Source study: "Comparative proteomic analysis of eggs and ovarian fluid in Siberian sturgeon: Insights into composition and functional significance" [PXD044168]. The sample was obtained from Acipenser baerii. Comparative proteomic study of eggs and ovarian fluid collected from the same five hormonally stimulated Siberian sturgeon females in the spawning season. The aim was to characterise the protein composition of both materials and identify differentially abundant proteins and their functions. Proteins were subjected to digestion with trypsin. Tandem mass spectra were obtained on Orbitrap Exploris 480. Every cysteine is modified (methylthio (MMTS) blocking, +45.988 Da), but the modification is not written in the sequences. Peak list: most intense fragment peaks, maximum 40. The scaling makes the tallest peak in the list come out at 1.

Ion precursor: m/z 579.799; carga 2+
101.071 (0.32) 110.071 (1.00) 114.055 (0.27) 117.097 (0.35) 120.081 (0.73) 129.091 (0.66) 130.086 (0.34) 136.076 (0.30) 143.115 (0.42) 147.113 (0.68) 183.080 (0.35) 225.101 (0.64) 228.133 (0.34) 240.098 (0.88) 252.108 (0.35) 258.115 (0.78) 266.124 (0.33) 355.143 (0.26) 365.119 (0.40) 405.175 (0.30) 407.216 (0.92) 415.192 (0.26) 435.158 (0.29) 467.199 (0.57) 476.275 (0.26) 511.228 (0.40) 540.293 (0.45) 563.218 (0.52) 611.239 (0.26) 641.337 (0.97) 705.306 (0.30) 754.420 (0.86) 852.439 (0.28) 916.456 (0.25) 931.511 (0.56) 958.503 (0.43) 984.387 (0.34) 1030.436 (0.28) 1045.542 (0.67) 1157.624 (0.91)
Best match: [Acetyl]-ASGFLTHQQK [99%]
PTMs: acetylation on the N-terminus
Molecular formula: C51H79N15O16
Backbone bonds with an ion: 6 of 9
Measured neutral mass: 1157.583 Da
Order not fixed by the main ion series: G3-F4, H7-Q9
Fragment matches:
m/z 147.113: y1
m/z 540.293: y4
m/z 641.337: y5
m/z 754.420: y6
m/z 958.503: y8
m/z 1045.542: y9
m/z 114.055: b1
m/z 405.175: b4
m/z 130.086: y1-NH3
m/z 240.098: b3-H2O
m/z 266.124: int. HQ
m/z 101.071: immonium Q
m/z 110.071: immonium H
m/z 120.081: immonium F